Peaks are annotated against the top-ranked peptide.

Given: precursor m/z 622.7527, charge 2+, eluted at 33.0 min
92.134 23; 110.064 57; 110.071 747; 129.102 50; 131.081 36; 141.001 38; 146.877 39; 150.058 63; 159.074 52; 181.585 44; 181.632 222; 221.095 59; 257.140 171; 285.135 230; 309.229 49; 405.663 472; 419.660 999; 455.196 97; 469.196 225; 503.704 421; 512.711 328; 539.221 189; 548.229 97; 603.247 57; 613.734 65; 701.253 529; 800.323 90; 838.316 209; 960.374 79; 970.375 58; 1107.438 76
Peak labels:
y1 +M: 150.058
y2 +A: 221.095
y9: 960.374
y10 +F: 1107.438
b2 +HF: 285.135
b6: 701.253
b7 +H: 838.316
b7++: 419.660
b8++ +V: 469.196
b9++ +S: 512.711
b10++ +A: 548.229
b9-H2O++: 503.704
b10-H2O++: 539.221
a2: 257.140
imm(H): 110.071
Best match: HFDEGDHVSAM, 99%
Modifications: none; Monoisotopic mass: 1243.4928 Da; Matched intensity: 75%; Bonds covered: 7 of 10; Measured neutral mass: 1243.491 Da; Order not fixed by the main ion series: D3-D6

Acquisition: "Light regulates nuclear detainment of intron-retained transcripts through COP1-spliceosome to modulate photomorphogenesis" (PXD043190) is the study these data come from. The sample was prepared from Arabidopsis thaliana. Conditions of this sample: genotype: DCS2 overexpression (YFP tag); treatment: immunoprecipitation bait DCS2 (YFP tag). The digest was prepared with trypsin. Note that the data were acquired on Orbitrap Fusion with HCD fragmentation.